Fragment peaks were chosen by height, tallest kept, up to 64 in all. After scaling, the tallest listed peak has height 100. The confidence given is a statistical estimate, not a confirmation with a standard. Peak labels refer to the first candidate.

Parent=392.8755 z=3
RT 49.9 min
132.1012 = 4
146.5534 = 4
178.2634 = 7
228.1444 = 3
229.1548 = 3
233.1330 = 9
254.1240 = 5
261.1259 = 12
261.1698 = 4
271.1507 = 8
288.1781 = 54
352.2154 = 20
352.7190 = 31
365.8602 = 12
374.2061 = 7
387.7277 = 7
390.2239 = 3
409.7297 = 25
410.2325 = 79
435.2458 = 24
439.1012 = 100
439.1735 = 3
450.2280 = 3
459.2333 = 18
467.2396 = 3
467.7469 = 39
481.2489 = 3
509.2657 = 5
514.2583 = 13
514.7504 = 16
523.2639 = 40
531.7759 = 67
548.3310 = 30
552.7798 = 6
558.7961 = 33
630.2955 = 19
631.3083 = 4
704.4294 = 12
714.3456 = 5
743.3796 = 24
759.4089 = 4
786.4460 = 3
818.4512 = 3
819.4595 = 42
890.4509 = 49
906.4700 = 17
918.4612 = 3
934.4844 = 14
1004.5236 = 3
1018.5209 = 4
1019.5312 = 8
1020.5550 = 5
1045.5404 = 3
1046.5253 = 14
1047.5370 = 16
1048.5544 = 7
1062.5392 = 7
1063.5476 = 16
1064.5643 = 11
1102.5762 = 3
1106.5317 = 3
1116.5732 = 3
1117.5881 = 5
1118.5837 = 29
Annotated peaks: 410.2325 [c6(2+)], 531.7759 [c8(2+)], 288.1781 [c2], 890.4509 [z7], 819.4595 [c6], 523.2639 [b8(2+)], 467.7469 [c7(2+)], 352.7190 [c5(2+)], 548.3310 [c4], 743.3796 [z6], 435.2458 [c3], 630.2955 [z5], 459.2333 [b7(2+)], 906.4700 [y7], 514.7504 [b8-NH3(2+)], 934.4844 [c7], 514.2583 [b8-H2O(2+)], 704.4294 [c5], 271.1507 [b2], 1062.5392 [c8], 254.1240 [b2-NH3], 132.1012 [y1], 631.3083 [z5+H], 450.2280 [b7-H2O(2+)], 1045.5404 [y8-NH3], 818.4512 [c6-H], 390.2239 [a3]
Top candidate: NRFIRDDQL (prob. 99%)
Mods: none
Molecular formula: C50H81N17O16
Precursor error: -0.0 ppm
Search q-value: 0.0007
Species: Homo sapiens
Neutral mass: 1175.605 Da
Stretches of unproven order: N1-R2

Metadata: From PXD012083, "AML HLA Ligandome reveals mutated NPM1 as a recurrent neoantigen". Biological source: Homo sapiens. Experimental condition: clinical group: acute myeloid leukemia; extract: HLA-bound peptides (immunoprecipitation). Protease treatment was omitted before the peptides were measured. Peptide fragmentation: EThcD.